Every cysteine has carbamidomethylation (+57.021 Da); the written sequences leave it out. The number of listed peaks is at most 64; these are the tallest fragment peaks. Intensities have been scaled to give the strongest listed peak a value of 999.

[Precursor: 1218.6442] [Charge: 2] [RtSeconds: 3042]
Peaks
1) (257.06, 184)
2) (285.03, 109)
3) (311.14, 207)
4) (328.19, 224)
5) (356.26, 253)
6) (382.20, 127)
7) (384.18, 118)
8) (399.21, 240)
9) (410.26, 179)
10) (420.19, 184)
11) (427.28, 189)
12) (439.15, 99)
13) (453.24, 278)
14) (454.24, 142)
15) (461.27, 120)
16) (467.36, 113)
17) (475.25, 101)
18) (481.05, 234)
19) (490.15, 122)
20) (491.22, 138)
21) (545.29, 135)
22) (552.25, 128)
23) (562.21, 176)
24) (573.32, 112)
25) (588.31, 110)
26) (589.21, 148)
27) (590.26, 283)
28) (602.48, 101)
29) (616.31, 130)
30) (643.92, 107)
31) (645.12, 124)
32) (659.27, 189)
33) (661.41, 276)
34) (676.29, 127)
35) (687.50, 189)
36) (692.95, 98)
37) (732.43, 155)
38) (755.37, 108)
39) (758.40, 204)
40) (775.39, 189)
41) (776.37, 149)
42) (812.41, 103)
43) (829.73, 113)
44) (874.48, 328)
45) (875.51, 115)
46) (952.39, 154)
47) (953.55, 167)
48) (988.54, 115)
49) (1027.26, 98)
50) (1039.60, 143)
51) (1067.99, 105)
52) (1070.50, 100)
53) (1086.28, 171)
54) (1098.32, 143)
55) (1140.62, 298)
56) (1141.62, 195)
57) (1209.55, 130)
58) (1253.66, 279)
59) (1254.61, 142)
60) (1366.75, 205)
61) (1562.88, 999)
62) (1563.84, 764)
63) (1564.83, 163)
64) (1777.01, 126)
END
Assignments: 461.27 is y4; 590.26 is y5 +E; 732.43 is y7 +AA; 952.39 is y9 +GY; 1039.60 is y10 +S; 1140.62 is y11 +T; 1253.66 is y12 +I; 1366.75 is y13 +I; 1562.88 is y15 +PV; 1098.32 is y22(2+); 356.26 is b4; 427.28 is b5 +A; 775.39 is b9; 874.48 is b10 +V; 1070.50 is b12 +PV; 573.32 is y5-NH3; 410.26 is b5-NH3; 758.40 is b9-NH3; 953.55 is b11-H2O; 328.19 is a4; 399.21 is a5; 661.41 is y6 or b7; 1209.55 is precursor-H2O(2+); 875.51 is b10 13C; 1141.62 is y11 13C; 1254.61 is y12 13C; 1563.84 is y15 13C
First choice: AAVNAAYGGVPVIITSGYAAENISK
Probability correct: 99%
Calculated monoisotopic mass: 2435.2696 Da; Precursor mass error: +1.7 ppm; Matched intensity: 56%; Cleavages seen: 13 of 24; Measured neutral mass: 2435.274 Da

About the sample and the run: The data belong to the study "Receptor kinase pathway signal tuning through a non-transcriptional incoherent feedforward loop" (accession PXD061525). The origin of the sample is Arabidopsis thaliana. The sample: treatment: CLE45 peptide; material: roots; dose: 20 nM; time: 3 h treatment; extract: anti-GFP immunoprecipitate, gel lane 15-250 kDa. The digestion used trypsin. The mass spectrometer was Orbitrap Fusion. MS2 resolution: low (0.5 m/z tolerance).